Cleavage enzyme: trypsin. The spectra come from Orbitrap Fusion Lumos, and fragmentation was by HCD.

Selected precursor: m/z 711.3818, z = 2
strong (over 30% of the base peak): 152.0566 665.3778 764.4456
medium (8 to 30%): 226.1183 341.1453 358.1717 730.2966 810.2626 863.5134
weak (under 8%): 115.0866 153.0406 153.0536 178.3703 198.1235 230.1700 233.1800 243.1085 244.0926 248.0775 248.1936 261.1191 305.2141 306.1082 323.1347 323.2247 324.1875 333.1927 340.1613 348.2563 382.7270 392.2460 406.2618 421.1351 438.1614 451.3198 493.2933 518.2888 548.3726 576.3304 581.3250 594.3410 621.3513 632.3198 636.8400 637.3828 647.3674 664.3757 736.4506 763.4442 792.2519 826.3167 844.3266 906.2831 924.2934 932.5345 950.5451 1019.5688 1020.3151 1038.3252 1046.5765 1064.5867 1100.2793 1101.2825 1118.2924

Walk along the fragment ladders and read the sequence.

The neutral mass of the precursor (m/z 711.3818, 2+) is 1420.749 Da.

Take a proton (1.007) as the start and read the b series from the N-terminus:
b1 392.2460: +391.2387 = S with the terminal +304.21
b2 493.2933: +101.0473 = T
b3 594.3410: +101.0477 = T
b4 665.3778: +71.0368 = A
b5 764.4456: +99.0678 = V
b6 863.5134: +99.0678 = V
b7 950.5451: +87.0317 = S
b8 1064.5867: +114.0416 = N
From: last b ion; to: whole peptide (MH+ - H2O); difference: 339.16 = a stretch of undetermined residues

From these steps alone: [TMTpro]-STTAVVSN<gap 339.16>.

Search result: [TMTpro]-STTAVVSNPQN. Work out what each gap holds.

PQN accounts for the 339.16 gap (calc. 339.154).
Whole peptide: calculated 1420.748 Da, measured 1420.749.

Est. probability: 99%
Peak annotations: 243.1085 y2-H2O, 244.0926 y2-NH3, 261.1191 y2, 305.2141 intact tag, 340.1613 y3-H2O, 341.1453 y3-NH3, 358.1717 y3, 392.2460 b1, 493.2933 b2, 576.3304 b3-H2O, 594.3410 b3, 637.3828 a4, 647.3674 b4-H2O, 665.3778 b4, 736.4506 a5, 764.4456 b5, 863.5134 b6, 932.5345 b7-H2O, 950.5451 b7, 1046.5765 b8-H2O, 1064.5867 b8